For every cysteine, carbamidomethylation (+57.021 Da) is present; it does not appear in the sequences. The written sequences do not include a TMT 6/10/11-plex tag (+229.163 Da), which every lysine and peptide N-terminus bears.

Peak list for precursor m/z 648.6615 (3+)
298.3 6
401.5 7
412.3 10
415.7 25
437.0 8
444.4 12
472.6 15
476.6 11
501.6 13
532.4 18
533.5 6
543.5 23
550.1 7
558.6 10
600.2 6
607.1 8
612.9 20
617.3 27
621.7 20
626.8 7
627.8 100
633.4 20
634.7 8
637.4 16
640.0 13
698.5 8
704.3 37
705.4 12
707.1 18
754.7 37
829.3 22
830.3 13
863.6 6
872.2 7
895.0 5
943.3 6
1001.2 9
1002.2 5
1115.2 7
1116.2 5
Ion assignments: y(4) = 532.4 | y(5) +T = 633.4 | y(7) +PV = 829.3 | y(8)^2+ +N = 472.6 | b(5) = 704.3 | b(8)^2+ +PAE = 501.6 | b(9)^2+ +N = 558.6 | b(10)^2+ +P = 607.1 | b(12)^2+ +VT = 707.1 | y(4) 13C = 533.5 | b(5) 13C = 705.4 | y(7) 13C = 830.3
ID: SSGNEPAENPVTPM[+15.9949]LR
Certainty: 75%
Could also be: SSGNEPAENPVTP[+15.9949]MLR, 10%
Protein match: Protein arginine methyltransferase NDUFAF7, mitochondrial (NDUFAF7, Q7L592)
Protein positions: 30-45
Organism: Homo sapiens

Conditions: Sample organism: Homo sapiens. Recorded for this sample: run type: fraction series; material: hiPSC-derived pancreatic endocrine cells and adult pancreatic islets (mixed in TMT pool); extract: basic pH reversed-phase peptide fraction. The digesting enzyme was trypsin. MS instrument: Orbitrap Fusion | fragmentation: CID. The fragment scans are low resolution (about ±0.5 m/z).